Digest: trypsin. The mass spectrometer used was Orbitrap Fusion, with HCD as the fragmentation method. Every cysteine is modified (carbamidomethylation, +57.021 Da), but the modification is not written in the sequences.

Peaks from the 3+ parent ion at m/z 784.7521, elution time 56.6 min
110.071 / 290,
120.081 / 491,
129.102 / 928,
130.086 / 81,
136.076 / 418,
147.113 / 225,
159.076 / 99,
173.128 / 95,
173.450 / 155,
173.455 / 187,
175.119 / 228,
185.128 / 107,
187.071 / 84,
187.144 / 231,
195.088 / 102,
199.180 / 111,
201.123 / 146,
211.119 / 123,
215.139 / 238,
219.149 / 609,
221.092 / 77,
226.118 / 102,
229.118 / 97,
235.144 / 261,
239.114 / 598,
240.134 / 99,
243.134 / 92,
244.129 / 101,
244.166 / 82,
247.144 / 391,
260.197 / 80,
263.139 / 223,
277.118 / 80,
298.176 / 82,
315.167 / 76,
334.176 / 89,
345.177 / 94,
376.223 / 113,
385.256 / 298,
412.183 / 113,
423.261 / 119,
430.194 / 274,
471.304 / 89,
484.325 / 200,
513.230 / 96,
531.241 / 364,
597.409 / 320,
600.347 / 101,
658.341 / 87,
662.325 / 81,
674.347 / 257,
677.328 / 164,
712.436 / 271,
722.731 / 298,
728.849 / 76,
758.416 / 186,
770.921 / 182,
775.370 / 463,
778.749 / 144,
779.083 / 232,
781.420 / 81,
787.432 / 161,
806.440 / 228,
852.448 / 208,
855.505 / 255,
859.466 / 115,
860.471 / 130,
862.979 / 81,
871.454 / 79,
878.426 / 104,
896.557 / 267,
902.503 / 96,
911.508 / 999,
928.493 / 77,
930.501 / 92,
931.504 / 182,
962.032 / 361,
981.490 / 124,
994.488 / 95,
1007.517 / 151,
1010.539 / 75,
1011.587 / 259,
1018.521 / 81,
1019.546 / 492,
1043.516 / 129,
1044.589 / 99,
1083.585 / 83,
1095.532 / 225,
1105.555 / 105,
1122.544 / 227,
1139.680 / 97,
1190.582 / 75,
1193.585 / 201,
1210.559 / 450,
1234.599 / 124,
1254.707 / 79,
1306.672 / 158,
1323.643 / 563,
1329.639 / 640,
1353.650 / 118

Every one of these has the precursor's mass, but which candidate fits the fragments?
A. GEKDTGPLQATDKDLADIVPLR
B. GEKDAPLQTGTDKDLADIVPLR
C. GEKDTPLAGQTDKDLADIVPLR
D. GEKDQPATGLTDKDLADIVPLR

Option C: GEKDTPLAGQTDKDLADIVPLR. A count of matched b and y ions gives 19 for A, 17 for B, 22 for C and 17 for D.

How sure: 99%
Peak labels: 175.119 -> y1, 385.256 -> y3, 484.325 -> y4, 597.409 -> y5, 712.436 -> y6, 896.557 -> y8, 1011.587 -> y9, 1139.680 -> y10, 1254.707 -> y11, 770.921 -> y14^2, 806.440 -> y15^2, 862.979 -> y16^2, 911.508 -> y17^2, 962.032 -> y18^2, 1019.546 -> y19^2, 1083.585 -> y20^2, 722.731 -> y20^3, 187.071 -> b2, 315.167 -> b3, 430.194 -> b4, 531.241 -> b5, 728.849 -> b14^2, 878.426 -> b17^2, 902.503 -> y17-18^2, 1010.539 -> y19-18^2, 412.183 -> b4-18, 513.230 -> b5-18, 1323.643 -> b13-18, 662.325 -> b13-18^2, 159.076 -> a2, 778.749 -> parent-18^3, 779.083 -> parent-17^3, 345.177 -> int. KDT